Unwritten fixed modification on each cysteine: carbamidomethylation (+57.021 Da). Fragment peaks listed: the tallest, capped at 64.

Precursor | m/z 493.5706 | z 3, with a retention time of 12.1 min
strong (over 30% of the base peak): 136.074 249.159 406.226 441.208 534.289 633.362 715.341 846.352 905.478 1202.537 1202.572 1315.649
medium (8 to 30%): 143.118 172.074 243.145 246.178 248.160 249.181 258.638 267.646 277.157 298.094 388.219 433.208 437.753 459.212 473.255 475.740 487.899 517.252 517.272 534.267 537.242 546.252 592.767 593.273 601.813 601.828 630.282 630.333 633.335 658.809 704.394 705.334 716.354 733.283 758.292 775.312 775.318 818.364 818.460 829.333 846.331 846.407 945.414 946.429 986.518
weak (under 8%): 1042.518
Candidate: YLCHSNAVQGTTK
Match probability: 99%
Runners-up: -
Elemental formula: C62H99N19O21S
Theoretical neutral mass: 1477.6984 Da
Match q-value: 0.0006
Peak assignments:
Imm-Y	136.074
y2	248.160
a2	249.159
y5-18^2+	258.638
y5^2+	267.646
b2	277.157
int(CH)	298.094
y4-18	388.219
y4	406.226
prec-17^3+	487.899
y5-17	517.252
y5	534.289
b9^2+	537.242
y11-18^2+	592.767
y11-17^2+	593.273
y6	633.362
y7	704.394
b6-17	758.292
b6	775.318
a7	818.364
b7-17	829.333
b7	846.352
y9	905.478
b8	945.414
y10	1042.518
y11	1202.572
y12	1315.649

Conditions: The sample was taken from Opisthorchis viverrini. Experimental condition: material: extracellular vesicles pelleting at 15,000 g (microvesicles); extract: EV cargo (luminal) proteins. Proteins were digested with trypsin. The instrument was TripleTOF 6600.